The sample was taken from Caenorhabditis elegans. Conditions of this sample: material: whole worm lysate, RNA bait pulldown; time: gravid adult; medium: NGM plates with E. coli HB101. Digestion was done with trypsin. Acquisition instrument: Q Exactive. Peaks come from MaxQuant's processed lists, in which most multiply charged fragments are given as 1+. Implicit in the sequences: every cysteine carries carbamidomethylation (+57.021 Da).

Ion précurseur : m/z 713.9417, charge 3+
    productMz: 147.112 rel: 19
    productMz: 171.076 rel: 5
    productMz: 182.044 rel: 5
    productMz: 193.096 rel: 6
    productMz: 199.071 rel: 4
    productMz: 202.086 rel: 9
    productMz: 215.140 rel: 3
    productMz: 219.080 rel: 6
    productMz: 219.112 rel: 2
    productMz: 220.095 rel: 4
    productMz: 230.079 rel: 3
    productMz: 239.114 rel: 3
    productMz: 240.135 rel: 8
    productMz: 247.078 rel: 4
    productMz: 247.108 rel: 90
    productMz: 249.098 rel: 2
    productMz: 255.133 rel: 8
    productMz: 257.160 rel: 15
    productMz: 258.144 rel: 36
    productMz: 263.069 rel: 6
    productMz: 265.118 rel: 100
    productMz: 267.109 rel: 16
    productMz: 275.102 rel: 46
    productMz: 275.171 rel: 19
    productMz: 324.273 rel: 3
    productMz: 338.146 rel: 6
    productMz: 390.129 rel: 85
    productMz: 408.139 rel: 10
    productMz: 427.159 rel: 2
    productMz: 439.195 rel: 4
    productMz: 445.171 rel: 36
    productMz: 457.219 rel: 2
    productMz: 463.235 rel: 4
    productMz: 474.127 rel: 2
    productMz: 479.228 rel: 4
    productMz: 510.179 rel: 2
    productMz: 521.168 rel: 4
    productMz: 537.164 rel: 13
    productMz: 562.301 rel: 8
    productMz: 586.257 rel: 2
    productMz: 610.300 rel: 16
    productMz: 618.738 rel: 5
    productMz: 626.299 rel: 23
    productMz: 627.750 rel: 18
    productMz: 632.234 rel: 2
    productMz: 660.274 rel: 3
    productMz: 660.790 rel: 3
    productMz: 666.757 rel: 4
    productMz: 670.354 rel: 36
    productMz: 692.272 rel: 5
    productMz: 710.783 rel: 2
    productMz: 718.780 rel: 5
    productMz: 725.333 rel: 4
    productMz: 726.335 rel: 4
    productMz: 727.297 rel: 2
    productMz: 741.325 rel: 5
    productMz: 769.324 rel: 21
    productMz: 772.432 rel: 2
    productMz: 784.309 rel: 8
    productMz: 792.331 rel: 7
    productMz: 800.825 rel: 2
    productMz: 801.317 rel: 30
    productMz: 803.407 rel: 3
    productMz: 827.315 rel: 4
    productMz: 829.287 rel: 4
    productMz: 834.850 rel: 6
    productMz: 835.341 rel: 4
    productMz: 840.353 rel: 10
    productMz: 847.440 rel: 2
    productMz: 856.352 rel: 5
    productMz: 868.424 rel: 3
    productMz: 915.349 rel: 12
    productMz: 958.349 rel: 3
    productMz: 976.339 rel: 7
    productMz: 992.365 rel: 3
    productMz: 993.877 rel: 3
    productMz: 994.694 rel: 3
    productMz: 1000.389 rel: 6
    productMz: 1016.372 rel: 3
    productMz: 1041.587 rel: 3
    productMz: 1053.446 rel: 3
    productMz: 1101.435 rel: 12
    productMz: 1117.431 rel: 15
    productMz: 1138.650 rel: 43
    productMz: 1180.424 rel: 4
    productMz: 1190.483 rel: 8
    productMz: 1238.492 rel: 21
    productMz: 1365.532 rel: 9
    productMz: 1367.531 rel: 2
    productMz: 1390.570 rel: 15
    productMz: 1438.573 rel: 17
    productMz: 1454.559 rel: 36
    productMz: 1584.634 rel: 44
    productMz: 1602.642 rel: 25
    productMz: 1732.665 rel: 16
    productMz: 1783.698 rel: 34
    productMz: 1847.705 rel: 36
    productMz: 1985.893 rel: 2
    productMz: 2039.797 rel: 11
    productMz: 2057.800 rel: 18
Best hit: EYDMFAEHTCN[Deamidated]DFGM[Oxidation]QK (prob. 0.95)
Chemical formula: C90H126N22O33S3
Monoisotopic mass: 2138.8020 Da
Precursor error: +0.6 ppm
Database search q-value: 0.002
From protein: Propionyl-CoA carboxylase beta chain, mitochondrial (pccb-1, Q20676)
Neutral mass: 2138.803 Da
Residues whose order the peaks leave open: E1-Y2, G14-M15
Matched peaks:
| m/z | ion |
|---|---|
| 147.11 | y1 |
| 219.11 | int(FA) |
| 239.11 | int(HT) |
| 249.10 | int(EH-H2O) |
| 257.16 | y2-H2O |
| 258.14 | y2-NH3 |
| 265.12 | a2 |
| 267.11 | int(EH) |
| 275.10 | b2-H2O |
| 275.17 | y2 |
| 338.15 | int(AEH) |
| 390.13 | b3-H2O |
| 408.14 | b3 |
| 439.20 | int(AEHT) |
| 479.23 | y4 |
| 521.17 | b4-H2O |
| 562.30 | y5-CH4SO |
| 618.74 | y10-H2O++ |
| 626.30 | y5 |
| 627.75 | y10++ |
| 660.27 | y11-CH4SO++ |
| 692.27 | y11++ |
| 718.78 | y12-H2O++ |
| 741.33 | y6 |
| 769.32 | y13-CH4SO++ |
| 801.32 | y13++ |
| 856.35 | y7 |
| 915.35 | y15-H2O++ |
| 1016.37 | y8 |
| 1117.43 | y9 |
| 1190.48 | y10-CH4SO |
| 1365.53 | y11-H2O |
| 1390.57 | y12-CH4SO |
| 1454.56 | y12 |
| 1584.63 | y13-NH3 |
| 1732.67 | y14 |
| 1783.70 | y15-CH4SO |
| 1847.71 | y15 |